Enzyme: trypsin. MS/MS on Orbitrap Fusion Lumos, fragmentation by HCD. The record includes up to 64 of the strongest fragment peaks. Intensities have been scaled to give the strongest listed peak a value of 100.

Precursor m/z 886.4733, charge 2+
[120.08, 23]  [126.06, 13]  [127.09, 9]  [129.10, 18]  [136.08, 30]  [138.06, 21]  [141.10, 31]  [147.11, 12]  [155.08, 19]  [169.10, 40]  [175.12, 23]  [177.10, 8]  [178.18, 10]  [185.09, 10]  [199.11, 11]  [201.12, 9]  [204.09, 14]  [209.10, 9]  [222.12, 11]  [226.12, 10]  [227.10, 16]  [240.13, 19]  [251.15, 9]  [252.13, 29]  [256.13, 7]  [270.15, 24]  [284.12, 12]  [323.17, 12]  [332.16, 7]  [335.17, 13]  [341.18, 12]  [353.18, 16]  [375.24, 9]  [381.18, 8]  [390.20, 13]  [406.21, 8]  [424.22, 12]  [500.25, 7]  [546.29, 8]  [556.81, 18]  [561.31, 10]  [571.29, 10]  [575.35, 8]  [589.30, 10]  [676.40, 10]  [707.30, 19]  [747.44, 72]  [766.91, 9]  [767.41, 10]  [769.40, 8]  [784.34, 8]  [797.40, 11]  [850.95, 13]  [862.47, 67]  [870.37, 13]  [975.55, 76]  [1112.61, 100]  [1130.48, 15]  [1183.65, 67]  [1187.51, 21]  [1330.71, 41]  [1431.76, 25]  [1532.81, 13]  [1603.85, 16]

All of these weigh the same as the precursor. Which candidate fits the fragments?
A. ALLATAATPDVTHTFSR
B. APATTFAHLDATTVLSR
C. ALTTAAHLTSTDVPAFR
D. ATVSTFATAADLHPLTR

Candidate B, APATTFAHLDATTVLSR. b and y ions that find a matching peak: 2 for A, 21 for B, 2 for C and 2 for D.

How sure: confident
Matched peaks:
1112.61 y10
975.55 y9
747.44 y7
862.47 y8
1183.65 y11
1330.71 y12
169.10 b2
141.10 a2
252.13 internal-PAT-H2O
1431.76 y13
270.15 internal-PAT
175.12 y1
120.08 F immonium
240.13 b3
556.81 y10++
1603.85 y15
850.95 y16++
390.20 b8-H2O++
1532.81 y14
323.17 b4-H2O
341.18 b4
424.22 b5-H2O
222.12 b3-H2O
797.40 b8
589.30 b6
571.29 b6-H2O
676.40 y6
767.41 y14++ M+1
561.31 a6
375.24 y3
209.10 internal-AH
251.15 internal-HL
766.91 y14++
201.12 internal-TV
575.35 y5
769.40 a8